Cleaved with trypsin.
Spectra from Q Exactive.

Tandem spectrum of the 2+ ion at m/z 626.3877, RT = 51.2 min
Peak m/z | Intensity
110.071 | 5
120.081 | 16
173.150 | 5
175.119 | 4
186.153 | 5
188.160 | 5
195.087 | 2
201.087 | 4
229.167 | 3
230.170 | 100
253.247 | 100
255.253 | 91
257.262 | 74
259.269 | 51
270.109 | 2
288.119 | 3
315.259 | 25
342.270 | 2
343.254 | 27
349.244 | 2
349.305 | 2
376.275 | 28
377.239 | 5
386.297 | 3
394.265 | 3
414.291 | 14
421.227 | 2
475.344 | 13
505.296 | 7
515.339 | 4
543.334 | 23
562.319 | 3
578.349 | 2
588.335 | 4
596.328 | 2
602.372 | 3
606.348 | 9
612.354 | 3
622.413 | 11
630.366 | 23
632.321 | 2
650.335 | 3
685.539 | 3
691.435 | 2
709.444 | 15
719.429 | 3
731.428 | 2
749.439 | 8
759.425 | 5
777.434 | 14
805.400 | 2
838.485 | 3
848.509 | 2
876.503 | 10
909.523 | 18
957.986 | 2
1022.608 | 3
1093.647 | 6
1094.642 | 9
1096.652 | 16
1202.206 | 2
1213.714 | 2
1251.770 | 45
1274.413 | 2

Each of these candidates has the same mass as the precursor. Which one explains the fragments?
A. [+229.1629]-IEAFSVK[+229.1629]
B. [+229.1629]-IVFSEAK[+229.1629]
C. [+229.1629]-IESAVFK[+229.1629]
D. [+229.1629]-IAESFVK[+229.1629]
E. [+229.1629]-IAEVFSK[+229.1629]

D, [+229.1629]-IAESFVK[+229.1629].

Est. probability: 0.99
Peak annotations:
- 120.081: Imm-F
- 230.170: intact tag
- 270.109: int. AES-H2O
- 288.119: int. AES
- 315.259: a1
- 343.254: b1
- 376.275: y1
- 386.297: a2
- 414.291: b2
- 475.344: y2
- 515.339: a3
- 543.334: b3
- 602.372: a4
- 612.354: b4-H2O
- 622.413: y3
- 630.366: b4
- 691.435: y4-H2O
- 709.444: y4
- 749.439: a5
- 759.425: b5-H2O
- 777.434: b5
- 838.485: y5
- 848.509: a6
- 876.503: b6
- 909.523: y6
- 1251.770: parent